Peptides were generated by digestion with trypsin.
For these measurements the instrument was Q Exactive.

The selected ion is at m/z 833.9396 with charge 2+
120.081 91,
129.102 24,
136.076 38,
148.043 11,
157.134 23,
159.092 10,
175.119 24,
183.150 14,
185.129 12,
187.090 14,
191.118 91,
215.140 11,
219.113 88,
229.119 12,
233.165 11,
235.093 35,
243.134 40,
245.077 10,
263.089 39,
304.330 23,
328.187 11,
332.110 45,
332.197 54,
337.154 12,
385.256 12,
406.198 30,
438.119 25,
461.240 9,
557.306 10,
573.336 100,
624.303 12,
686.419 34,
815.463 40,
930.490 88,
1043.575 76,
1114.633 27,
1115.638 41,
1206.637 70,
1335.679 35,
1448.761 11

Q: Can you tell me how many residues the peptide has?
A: Peptide length = 14 residues.

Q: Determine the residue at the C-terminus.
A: Arginine (R).

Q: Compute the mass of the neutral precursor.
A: M = (m/z − 1.00728) × 2 = 1665.865 Da.

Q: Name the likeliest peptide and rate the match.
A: AFLEYIDELPSLTR
Probability correct: 0.99

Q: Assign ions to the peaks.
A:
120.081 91 F immonium,
129.102 24 ?,
136.076 38 Y immonium,
148.043 11 ?,
157.134 23 ?,
159.092 10 ?,
175.119 24 y1,
183.150 14 ?,
185.129 12 ?,
187.090 14 ?,
191.118 91 a2,
215.140 11 int(LT),
219.113 88 b2,
229.119 12 int(ID),
233.165 11 ?,
235.093 35 ?,
243.134 40 int(LE),
245.077 10 int(DE),
263.089 39 ?,
304.330 23 ?,
328.187 11 ?,
332.110 45 ?,
332.197 54 b3,
337.154 12 ?,
385.256 12 ?,
406.198 30 int(LEY),
438.119 25 ?,
461.240 9 b4,
557.306 10 ?,
573.336 100 y5,
624.303 12 b5,
686.419 34 y6,
815.463 40 y7,
930.490 88 y8,
1043.575 76 y9,
1114.633 27 ?,
1115.638 41 ?,
1206.637 70 y10,
1335.679 35 y11,
1448.761 11 y12

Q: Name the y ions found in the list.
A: y1, y5, y6, y7, y8, y9, y10, y11 and y12.